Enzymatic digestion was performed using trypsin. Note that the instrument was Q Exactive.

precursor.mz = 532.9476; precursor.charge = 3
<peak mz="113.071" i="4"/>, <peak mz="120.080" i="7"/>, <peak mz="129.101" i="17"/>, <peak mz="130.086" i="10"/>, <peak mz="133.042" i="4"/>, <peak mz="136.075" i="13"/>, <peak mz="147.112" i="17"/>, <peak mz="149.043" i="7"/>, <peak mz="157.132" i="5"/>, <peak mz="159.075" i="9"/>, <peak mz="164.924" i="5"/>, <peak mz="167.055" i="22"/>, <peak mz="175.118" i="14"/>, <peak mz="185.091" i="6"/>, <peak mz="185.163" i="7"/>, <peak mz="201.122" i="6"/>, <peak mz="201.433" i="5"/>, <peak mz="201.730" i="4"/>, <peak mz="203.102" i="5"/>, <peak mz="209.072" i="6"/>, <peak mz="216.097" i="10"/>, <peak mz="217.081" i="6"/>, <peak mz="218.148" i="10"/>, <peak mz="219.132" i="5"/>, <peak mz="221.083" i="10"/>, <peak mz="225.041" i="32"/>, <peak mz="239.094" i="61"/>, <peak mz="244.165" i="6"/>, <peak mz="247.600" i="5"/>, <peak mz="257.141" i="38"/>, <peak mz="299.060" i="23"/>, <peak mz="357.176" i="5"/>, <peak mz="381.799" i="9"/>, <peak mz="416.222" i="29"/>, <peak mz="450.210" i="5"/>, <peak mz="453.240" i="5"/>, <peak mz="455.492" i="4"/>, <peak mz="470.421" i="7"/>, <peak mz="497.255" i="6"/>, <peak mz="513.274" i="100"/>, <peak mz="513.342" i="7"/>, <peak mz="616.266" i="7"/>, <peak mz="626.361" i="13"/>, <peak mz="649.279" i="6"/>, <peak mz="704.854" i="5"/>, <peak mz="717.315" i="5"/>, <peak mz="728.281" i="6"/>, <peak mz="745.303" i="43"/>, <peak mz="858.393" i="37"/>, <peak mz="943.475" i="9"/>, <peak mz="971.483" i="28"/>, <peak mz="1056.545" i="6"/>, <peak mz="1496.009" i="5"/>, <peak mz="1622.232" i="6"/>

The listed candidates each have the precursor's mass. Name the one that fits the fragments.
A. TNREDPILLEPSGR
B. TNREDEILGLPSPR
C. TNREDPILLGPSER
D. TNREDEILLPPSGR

(D)
Matched b and y ions by option: 4 for A, 7 for B, 3 for C and 10 for D.

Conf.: 0.99
Fragment ions: y5+ at 513.274 | b6+ at 745.303 | y5++ at 257.141 | b7+ at 858.393 | y4+ at 416.222 | b8+ at 971.483 | y1+ at 175.118 | y6+ at 626.361 | b2+ at 216.097 | a8+ at 943.475 | b5+ at 616.266 | b6-NH3+ at 728.281 | int(PS) at 185.091 | a6+ at 717.315